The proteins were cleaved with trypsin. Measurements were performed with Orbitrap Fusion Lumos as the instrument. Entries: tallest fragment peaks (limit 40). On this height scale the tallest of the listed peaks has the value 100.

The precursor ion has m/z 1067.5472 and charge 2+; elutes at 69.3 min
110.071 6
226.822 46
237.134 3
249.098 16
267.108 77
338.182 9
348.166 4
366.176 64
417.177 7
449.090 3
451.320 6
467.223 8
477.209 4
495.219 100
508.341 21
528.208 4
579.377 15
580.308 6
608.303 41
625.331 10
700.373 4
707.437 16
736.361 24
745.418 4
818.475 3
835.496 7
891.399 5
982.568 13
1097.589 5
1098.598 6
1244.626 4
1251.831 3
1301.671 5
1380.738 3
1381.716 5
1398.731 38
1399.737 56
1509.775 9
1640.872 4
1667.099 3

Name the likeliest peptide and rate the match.
[+42.0106]-SHVELQPGFDFQQAGK[+304.2071]
Conf.: high, 99%

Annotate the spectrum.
[(110.071, "imm. H"), (237.134, "int. HV"), (249.098, "b2-H2O"), (267.108, "b2"), (338.182, "a3"), (348.166, "b3-H2O"), (366.176, "b3"), (417.177, "int. PGFD"), (451.320, "y1"), (467.223, "a4"), (477.209, "b4-H2O"), (495.219, "b4"), (508.341, "y2"), (579.377, "y3"), (580.308, "a5"), (608.303, "b5"), (707.437, "y4"), (736.361, "b6"), (818.475, "y5-NH3"), (835.496, "y5"), (982.568, "y6"), (1097.589, "y7"), (1098.598, "y7 13C"), (1301.671, "y9"), (1381.716, "y10-NH3"), (1398.731, "y10"), (1399.737, "y10 13C"), (1509.775, "y11-NH3")]